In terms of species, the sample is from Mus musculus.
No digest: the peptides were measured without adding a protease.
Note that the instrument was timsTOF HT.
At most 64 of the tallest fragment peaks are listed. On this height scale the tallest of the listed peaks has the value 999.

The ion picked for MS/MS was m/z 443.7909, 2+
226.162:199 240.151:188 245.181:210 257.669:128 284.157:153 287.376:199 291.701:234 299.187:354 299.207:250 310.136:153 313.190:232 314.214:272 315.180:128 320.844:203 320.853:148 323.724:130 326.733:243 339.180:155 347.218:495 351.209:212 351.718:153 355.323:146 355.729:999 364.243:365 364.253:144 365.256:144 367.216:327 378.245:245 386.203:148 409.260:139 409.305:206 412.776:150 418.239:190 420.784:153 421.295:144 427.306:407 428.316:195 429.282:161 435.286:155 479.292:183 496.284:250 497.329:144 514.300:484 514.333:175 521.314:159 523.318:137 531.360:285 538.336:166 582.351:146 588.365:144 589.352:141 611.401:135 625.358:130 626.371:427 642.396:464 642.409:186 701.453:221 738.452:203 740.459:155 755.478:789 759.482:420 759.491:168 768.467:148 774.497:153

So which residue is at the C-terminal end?
That is leucine or isoleucine (L/I).

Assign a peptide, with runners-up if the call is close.
KGLKSQLI
Posterior probability: 98%
Other possibilities: none in contention

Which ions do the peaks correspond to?
257.669 is b5(2+); 299.207 is b3; 313.190 is b6-NH3(2+); 378.245 is b7(2+); 427.306 is b4; 514.333 is b5; 588.365 is y5; 625.358 is b6-NH3; 642.396 is b6; 701.453 is y6; 738.452 is b7-NH3; 740.459 is y7-H2O; 755.478 is b7